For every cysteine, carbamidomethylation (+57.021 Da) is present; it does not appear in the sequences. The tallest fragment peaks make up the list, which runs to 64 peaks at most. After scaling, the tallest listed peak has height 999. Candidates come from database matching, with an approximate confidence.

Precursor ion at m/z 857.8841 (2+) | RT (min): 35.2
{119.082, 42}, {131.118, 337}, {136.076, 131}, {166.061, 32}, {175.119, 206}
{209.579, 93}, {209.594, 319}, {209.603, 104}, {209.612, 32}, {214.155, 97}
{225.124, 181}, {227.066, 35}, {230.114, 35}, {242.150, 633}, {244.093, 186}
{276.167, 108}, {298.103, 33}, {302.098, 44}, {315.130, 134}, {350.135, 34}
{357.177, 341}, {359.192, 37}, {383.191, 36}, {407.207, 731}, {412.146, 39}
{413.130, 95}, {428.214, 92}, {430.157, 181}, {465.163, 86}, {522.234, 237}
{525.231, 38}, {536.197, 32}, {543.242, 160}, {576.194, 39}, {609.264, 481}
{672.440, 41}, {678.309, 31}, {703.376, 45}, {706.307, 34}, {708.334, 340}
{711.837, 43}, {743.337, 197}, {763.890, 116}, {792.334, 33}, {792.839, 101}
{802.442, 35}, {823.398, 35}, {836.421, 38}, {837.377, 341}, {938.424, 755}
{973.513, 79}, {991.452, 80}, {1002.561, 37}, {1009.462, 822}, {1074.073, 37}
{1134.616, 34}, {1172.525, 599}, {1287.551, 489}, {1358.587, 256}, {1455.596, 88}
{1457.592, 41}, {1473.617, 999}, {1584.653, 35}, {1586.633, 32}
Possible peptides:
- IQDADYATEVSN(deam)MTR 0.99
Modifications: deamidation on N12; Chemical formula: C70H111N19O29S; Monoisotopic mass: 1713.7516 Da; Error: +1.2 ppm; Species: Cupriavidus necator
Marked peaks:
* 136.08 = imm Y
* 175.12 = y1
* 214.16 = a2
* 225.12 = b2-NH3
* 242.15 = b2
* 244.09 = internal QD
* 276.17 = y2
* 302.10 = internal DAD
* 315.13 = internal QDA
* 350.14 = internal ADY
* 357.18 = b3
* 407.21 = y3
* 428.21 = b4
* 430.16 = internal QDAD
* 465.16 = internal DADY
* 522.23 = y4
* 525.23 = b5-H2O
* 543.24 = b5
* 609.26 = y5
* 678.31 = a6
* 706.31 = b6
* 708.33 = y6
* 792.33 = y14-H2O^2
* 837.38 = y7
* 938.42 = y8
* 991.45 = y9-H2O
* 1009.46 = y9
* 1172.53 = y10
* 1287.55 = y11
* 1358.59 = y12
* 1455.60 = y13-H2O
* 1473.62 = y13
* 1584.65 = y14-NH3

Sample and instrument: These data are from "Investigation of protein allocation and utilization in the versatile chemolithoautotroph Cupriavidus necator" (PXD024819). Sample species: Cupriavidus necator H16. Experimental condition: strain: H16 (DSM 428); genome: GCA_000009285.2; material: whole cells; setting: chemostat steady state; medium: minimal medium, ammonium limitation (fructose carbon source); dilution rate: 0.25 per hour. The peptides come from proteins digested with trypsin. These are HCD spectra acquired on Q Exactive HF.